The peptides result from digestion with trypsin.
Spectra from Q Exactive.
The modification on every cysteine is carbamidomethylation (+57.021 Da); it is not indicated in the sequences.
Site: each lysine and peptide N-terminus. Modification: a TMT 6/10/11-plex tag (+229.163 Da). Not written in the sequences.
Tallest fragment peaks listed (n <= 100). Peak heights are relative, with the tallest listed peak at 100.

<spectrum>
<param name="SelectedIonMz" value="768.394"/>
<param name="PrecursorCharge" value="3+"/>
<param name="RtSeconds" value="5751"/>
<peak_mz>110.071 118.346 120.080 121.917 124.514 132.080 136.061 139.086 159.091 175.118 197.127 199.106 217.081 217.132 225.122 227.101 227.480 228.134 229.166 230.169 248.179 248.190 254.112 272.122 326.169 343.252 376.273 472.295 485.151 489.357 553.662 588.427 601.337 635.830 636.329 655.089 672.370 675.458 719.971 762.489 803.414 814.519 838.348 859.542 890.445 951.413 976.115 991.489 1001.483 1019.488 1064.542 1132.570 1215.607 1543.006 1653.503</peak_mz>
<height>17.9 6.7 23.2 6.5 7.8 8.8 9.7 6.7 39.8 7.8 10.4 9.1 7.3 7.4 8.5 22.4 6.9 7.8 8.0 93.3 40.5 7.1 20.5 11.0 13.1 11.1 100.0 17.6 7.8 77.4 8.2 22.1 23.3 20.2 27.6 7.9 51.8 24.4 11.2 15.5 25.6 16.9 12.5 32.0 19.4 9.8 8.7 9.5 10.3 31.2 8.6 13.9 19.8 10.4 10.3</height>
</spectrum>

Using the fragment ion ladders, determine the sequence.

Precursor m/z = 768.394, charge = 3+, neutral mass = 2302.160 Da.

Take water plus a proton (19.018) as the start and read the y series from the C-terminus:
y1 376.273: +357.255 = K(+229.16)
y2 489.357: +113.084 = L/I
y3 588.427: +99.070 = V
y4 675.458: +87.031 = S
y5 762.489: +87.031 = S
y6 859.542: +97.053 = P
MH+ exceeds the last y ion by 1443.63, corresponding to residues left unassigned

b ladder as read from the N-terminus, with a proton (1.007) as the base:
b1 343.252: +342.245 = L/I with the terminal +229.16
b2 472.295: +129.043 = E
b3 601.337: +129.042 = E
b4 672.370: +71.033 = A
b5 803.414: +131.044 = M
b6 890.445: +87.031 = S
b7 1019.488: +129.043 = E
b8 1132.570: +113.082 = L/I

Given the precursor mass, the b ion at 1132.570 and the y ion at 859.542 break bonds that are 312.06 apart: residues left unassigned

So far the sequence reads LEEAMSEL<312.06>PSSVLK, with masses in place of the unread parts. I and L are not distinguished.

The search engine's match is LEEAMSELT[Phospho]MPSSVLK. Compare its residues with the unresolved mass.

312.06 Da is T[Phospho]M, whose residues add up to 312.054.
The whole peptide comes to 2302.161 Da, against 2302.160 measured.

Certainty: 99%
Explained peaks: 376.273: y1, 489.357: y2, 588.427: y3, 675.458: y4, 762.489: y5, 859.542: y6, 343.252: b1, 472.295: b2, 601.337: b3, 672.370: b4, 803.414: b5, 890.445: b6, 1019.488: b7, 1132.570: b8, 1001.483: b7-H2O, 1215.607: b9-H3PO4, 991.489: a7, 217.081: int. SE, 254.112: int. PSS-H2O, 272.122: int. PSS, 230.169: cleaved tag